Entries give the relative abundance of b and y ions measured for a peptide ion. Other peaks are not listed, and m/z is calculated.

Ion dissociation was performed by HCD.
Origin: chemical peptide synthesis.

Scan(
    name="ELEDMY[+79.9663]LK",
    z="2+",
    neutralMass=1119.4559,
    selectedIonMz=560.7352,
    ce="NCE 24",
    masses=[147.113, 243.134, 260.197, 317.637, 372.177, 439.672, 496.214, 503.227, 634.267, 749.294, 878.337, 991.421],
    heights=[170, 210, 300, 30, 50, 230, 120, 539, 400, 999, 599, 20],
    assignment=["y1", "b2", "y2", "y4 2+", "b3", "y6 2+", "y7 2+", "y3", "y4", "y5", "y6", "y7"]
)

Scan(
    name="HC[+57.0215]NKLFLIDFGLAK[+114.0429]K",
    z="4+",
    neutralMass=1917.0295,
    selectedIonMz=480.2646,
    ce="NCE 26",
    masses=[147.113, 230.648, 287.190, 298.097, 315.700, 327.163, 381.199, 389.251, 400.697, 412.140, 446.748, 449.229, 457.239, 460.288, 503.290, 513.781, 540.235, 571.295, 573.372, 591.315, 630.393, 633.366, 644.829, 653.319, 673.340, 729.882, 777.462, 800.387, 892.489, 913.471, 1005.573],
    heights=[40, 50, 120, 30, 50, 50, 10, 190, 50, 10, 10, 50, 200, 749, 20, 110, 40, 999, 280, 10, 230, 20, 70, 20, 350, 30, 30, 20, 30, 20, 10],
    assignment=["y1", "y3 2+", "y4 2+", "b2", "y5 2+", "b5 2+", "b9 3+", "y2", "b6 2+", "b3", "y7 2+", "b11 3+", "b7 2+", "y3", "y8 2+", "b8 2+", "b4", "b9 2+", "y4", "b14 3+", "y5", "y10 2+", "b10 2+", "b5", "b11 2+", "b12 2+", "y6", "b6", "y7", "b7", "y8"]
)

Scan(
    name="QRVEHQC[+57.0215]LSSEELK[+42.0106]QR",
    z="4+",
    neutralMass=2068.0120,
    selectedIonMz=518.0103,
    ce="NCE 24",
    masses=[175.119, 237.145, 285.167, 293.687, 303.178, 358.208, 380.186, 452.210, 469.717, 473.283, 495.225, 509.762, 513.278, 526.259, 569.775, 586.367, 613.291, 650.337, 677.812, 715.410, 742.333, 778.395, 798.875, 844.452],
    heights=[90, 120, 10, 210, 470, 30, 40, 10, 110, 919, 30, 30, 30, 180, 250, 460, 210, 30, 609, 190, 999, 10, 230, 30],
    assignment=["y1", "y3 2+", "b2", "y4 2+", "y2", "y5 2+", "b9 3+", "b11 3+", "b7 2+", "y3", "b12 3+", "y8 2+", "b4", "b8 2+", "b9 2+", "y4", "b10 2+", "b5", "b11 2+", "y5", "b12 2+", "b6", "b13 2+", "y6"]
)

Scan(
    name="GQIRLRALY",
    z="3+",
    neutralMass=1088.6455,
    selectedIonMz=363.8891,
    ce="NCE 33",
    masses=[182.081, 186.087, 295.165, 362.732, 396.248, 398.251, 452.790, 454.793, 455.272, 516.819, 635.388],
    heights=[602, 205, 77, 692, 115, 218, 999, 51, 38, 102, 218],
    assignment=["y1", "b2", "y2", "b6 2+", "y6 2+", "b7 2+", "y7 2+", "b8 2+", "b4", "y8 2+", "y5"]
)

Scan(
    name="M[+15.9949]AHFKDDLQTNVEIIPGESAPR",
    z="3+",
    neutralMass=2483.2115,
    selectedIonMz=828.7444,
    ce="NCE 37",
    masses=[175.119, 219.080, 272.172, 356.139, 357.182, 430.241, 431.182, 503.207, 602.277, 616.305, 659.298, 713.358, 826.442, 861.356, 939.526, 974.440, 1068.568, 1102.499, 1167.637, 1281.680, 1317.589, 1382.727],
    heights=[90, 40, 90, 110, 80, 200, 50, 40, 40, 150, 40, 999, 240, 70, 230, 60, 320, 40, 50, 60, 40, 40],
    assignment=["y1", "b2", "y2", "b3", "y7 2+", "y4", "b7 2+", "b4", "b10 2+", "y6", "b11 2+", "y7", "y8", "b7", "y9", "b8", "y10", "b9", "y11", "y12", "b11", "y13"]
)

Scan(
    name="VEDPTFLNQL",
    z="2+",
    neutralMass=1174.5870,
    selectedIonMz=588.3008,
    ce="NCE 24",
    masses=[132.102, 229.118, 260.160, 344.145, 374.203, 542.246, 634.356, 689.314, 802.398, 832.456, 947.483, 1044.500],
    heights=[500, 539, 350, 559, 450, 250, 200, 999, 789, 330, 90, 190],
    assignment=["y1", "b2", "y2", "b3", "y3", "b5", "y5", "b6", "b7", "y7", "y8", "b9"]
)